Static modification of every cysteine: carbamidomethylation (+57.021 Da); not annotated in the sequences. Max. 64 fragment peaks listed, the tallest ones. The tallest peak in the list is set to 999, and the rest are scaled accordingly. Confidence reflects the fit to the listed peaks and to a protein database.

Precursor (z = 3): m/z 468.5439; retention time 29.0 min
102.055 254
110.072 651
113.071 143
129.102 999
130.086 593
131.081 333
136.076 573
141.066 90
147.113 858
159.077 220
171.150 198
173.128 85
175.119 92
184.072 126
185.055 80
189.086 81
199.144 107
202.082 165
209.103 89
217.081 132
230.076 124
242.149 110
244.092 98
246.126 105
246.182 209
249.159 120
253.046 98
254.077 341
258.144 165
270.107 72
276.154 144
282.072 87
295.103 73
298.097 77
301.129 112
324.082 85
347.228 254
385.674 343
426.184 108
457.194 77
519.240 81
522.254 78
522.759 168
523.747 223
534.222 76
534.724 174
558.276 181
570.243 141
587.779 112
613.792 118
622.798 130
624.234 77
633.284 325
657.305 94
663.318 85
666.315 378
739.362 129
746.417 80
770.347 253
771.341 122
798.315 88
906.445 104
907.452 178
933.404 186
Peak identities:
102.055  imm E
110.072  imm H
129.102  y1-H2O
130.086  y1-NH3
136.076  imm Y
147.113  y1
202.082  a2
230.076  b2
242.149  internal GAL
244.092  internal NE
258.144  y2-H2O
276.154  y2
301.129  internal YH
385.674  y6^2
519.240  y4
523.747  y8^2
587.779  y10^2
633.284  y5
770.347  y6
771.341  b7
933.404  y7
Top candidate: NDGALYHNNEEK 99%
PTMs: none; Theoretical neutral mass: 1402.6113 Da; Mass error: -1.0 ppm; Matched intensity: 53%; Bonds covered: 8 of 11; Protein: SPRY domain-containing protein 7 (Spryd7, Q3TFQ1); Position in protein: 104-115; Measured neutral mass: 1402.610 Da

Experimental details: The sample analysed here came from Mus musculus. Experimental condition: genotype: wild type; material: kidney; extract: integral membrane fraction (carbonate-extracted); time: adult. The sample was digested using trypsin.